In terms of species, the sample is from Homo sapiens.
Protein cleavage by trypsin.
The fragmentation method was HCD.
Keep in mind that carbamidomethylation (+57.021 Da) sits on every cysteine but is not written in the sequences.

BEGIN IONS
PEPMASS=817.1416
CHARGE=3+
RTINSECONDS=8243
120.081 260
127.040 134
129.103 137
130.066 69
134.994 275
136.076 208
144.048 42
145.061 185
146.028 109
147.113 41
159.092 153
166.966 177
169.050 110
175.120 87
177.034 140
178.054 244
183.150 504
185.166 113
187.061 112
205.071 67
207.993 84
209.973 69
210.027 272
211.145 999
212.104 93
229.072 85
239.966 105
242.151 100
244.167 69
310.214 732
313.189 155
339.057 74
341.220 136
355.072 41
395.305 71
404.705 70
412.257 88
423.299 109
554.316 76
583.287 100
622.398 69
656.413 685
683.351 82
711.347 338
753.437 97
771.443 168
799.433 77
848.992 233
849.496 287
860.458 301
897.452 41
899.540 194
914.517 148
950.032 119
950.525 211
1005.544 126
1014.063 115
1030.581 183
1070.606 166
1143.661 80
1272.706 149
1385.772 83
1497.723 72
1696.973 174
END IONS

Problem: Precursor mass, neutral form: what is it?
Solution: First m/z − 1.00728, then × 3: 2448.403 Da.

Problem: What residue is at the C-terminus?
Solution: Arginine (R).

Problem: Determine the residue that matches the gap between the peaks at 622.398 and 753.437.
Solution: The two peaks differ by 131.039; this matches methionine (M), residue mass 131.040.

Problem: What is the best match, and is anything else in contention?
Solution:
1. PLVIQAMPTLIELMKDPSVVVR | confident

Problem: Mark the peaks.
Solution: 211.15: b2 | 310.21: b3 | 656.41: y6 | 183.15: a2 | 849.50: y15++ 13C | 848.99: y15++ | 899.54: y8 | 1030.58: y9 | 1696.97: y15 | 771.44: y7 | 1070.61: y19++ | 313.19: internal-IQA | 1272.71: y11 | 914.52: y16++ | 341.22: internal-VIQ | 1005.54: y18-NH3++ | 950.03: y17++ | 1014.06: y18++ | 423.30: b4 | 242.15: internal-IQ | 753.44: b7 | 412.26: internal-VIQA | 175.12: y1 | 1143.66: y10 | 395.31: a4 | 622.40: b6

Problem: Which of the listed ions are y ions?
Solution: y1, y6, y7, y8, y9, y10, y11, y15, y16, y17, y18 and y19.

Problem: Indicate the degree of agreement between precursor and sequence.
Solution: The error is +7.4 ppm, given a calculated m/z of 817.1355.

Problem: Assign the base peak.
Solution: m/z 211.145: b2, the first 2 residues (PL), charge 1+.